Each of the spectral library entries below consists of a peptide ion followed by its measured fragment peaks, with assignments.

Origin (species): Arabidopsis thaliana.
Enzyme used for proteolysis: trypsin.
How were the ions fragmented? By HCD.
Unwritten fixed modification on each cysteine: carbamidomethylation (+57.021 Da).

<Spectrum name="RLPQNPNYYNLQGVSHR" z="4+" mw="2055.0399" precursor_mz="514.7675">
<mz>157.1084 167.0808 173.0550 175.1187 178.2198 178.2396 185.1646 187.1439 201.0870 212.1028 213.1597 225.1707 242.1972 246.1561 250.1190 270.1925 278.1135 302.0986 312.1786 333.6713 351.6915 373.1354 375.1678 384.2720 394.1750 399.2105 402.2096 402.7117 432.2211 467.3079 488.3189 493.2156 495.3043 498.2804 512.3304 528.2822 538.2729 545.3046 555.2997 564.3262 581.3525 592.3168 605.3243 608.2706 609.3469 635.2441 652.2725 658.3889 666.3329 683.3573 685.3578 693.3416 702.3789 729.4250 796.4387 797.4523 803.4247 815.4622 820.4473 893.4679 910.4888 1063.4982 1073.5477 1236.6146</mz>
<ab>0.050 0.040 0.053 0.174 1.000 0.307 0.148 0.079 0.043 0.163 0.179 0.080 0.085 0.180 0.044 0.267 0.053 0.118 0.059 0.049 0.078 0.108 0.080 0.235 0.068 0.176 0.039 0.055 0.098 0.092 0.058 0.042 0.300 0.071 0.045 0.040 0.040 0.279 0.506 0.076 0.096 0.067 0.049 0.094 0.404 0.047 0.074 0.196 0.150 0.301 0.042 0.044 0.320 0.241 0.113 0.044 0.043 0.087 0.041 0.048 0.165 0.040 0.104 0.072</ab>
<annotation>"y1-18" "" "" "y1" "" "" "" "" "" "" "" "" "a2" "" "" "b2" "" "" "y2" "y6-17^2" "" "" "int. PNY" "" "" "y3" "b7-17^2" "" "" "a4" "" "" "b4" "y4" "" "" "y5-17" "" "y5" "" "a5" "b5-17" "" "" "b5" "" "int. PNYYN" "" "y6-17" "y6" "" "" "" "" "y7" "" "b7-17" "" "b7" "y8-17" "y8" "" "y9" "y10"</annotation>
</Spectrum>
Reliability: almost certain